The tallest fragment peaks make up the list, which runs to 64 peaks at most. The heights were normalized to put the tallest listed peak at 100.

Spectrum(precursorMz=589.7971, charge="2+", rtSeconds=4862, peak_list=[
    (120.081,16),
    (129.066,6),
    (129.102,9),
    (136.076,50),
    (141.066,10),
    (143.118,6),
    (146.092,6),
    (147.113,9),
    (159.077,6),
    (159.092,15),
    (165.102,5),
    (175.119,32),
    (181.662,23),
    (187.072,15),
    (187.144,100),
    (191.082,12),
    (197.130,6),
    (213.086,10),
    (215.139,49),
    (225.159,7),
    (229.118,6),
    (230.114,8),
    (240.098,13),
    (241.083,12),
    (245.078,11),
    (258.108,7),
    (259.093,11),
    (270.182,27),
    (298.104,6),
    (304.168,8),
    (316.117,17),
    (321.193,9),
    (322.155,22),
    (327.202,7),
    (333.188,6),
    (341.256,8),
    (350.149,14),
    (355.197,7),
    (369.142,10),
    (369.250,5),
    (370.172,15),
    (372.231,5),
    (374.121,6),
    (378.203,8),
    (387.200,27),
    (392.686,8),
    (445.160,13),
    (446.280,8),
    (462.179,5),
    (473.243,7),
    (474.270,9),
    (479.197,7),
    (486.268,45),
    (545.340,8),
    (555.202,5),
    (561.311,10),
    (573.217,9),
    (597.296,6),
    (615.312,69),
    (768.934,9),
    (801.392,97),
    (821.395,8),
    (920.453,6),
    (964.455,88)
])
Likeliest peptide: TLYWEVPDR, very strong
Precursor mass error: +2.4 ppm; Intensity explained: 62%; Bonds covered: 6 of 8; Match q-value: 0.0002; Protein: Uncharacterized protein Rv2305 (Rv2305, P9WLD1); Position in protein: 67-75; Stretches of unproven order: T1-L2, P7-D8
Peak annotations: 187.144: a2, 801.392: y6, 964.455: y7, 615.312: y5, 136.076: immonium Y, 215.139: b2, 486.268: y4, 175.119: y1, 387.200: y3, 322.155: int YW-28, 370.172: y3-17, 159.092: immonium W, 350.149: int YW, 213.086: int PD, 378.203: b3, 392.686: y6-17^2, 479.197: int YWE, 197.130: b2-18, 597.296: y5-18, 229.118: int EV

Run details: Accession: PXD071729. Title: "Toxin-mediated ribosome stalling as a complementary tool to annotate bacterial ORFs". The material is from Mycobacterium tuberculosis H37Rv. The peptides come from proteins digested with trypsin. Data acquired on Orbitrap Eclipse.